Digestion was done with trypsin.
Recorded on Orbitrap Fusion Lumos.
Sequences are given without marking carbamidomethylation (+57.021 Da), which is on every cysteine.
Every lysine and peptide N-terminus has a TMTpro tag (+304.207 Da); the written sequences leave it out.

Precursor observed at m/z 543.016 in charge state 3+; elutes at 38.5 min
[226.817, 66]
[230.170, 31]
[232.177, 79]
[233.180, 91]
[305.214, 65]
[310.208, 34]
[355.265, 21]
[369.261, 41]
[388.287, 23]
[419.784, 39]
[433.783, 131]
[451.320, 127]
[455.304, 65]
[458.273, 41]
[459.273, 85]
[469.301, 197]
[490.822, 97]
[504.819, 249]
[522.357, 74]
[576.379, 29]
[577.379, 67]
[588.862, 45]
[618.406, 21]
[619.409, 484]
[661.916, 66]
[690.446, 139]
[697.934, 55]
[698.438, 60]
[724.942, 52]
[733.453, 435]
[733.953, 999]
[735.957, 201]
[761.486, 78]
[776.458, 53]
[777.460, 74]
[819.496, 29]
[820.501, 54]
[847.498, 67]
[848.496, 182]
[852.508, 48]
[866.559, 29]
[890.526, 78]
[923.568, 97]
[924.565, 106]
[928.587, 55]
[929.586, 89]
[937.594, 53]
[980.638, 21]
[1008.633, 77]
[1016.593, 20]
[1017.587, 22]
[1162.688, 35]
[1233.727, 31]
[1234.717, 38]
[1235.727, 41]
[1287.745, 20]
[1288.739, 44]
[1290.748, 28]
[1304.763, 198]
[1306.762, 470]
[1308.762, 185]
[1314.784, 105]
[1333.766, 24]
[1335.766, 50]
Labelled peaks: [(451.32, "y1 +K"), (522.36, "y2 +A"), (619.41, "y3 +P"), (310.21, "y3++"), (690.45, "y4 +A"), (761.49, "y5 +A"), (890.53, "y6 +E"), (369.26, "b1++ +K"), (866.56, "b2 +E"), (433.78, "b2++"), (937.59, "b3 +A"), (469.30, "b3++"), (1008.63, "b4 +A"), (504.82, "b4++"), (588.86, "b6++ +PA"), (980.64, "a4"), (305.21, "intact tag")]
Sequence: KEAAPAK
Confidence: 0.99
Modifications: only the fixed ones
Molecular formula: C55[13C]21H130N12[15N]6O19
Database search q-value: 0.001
Measured neutral mass: 1626.026 Da
Residues the ladder does not order: none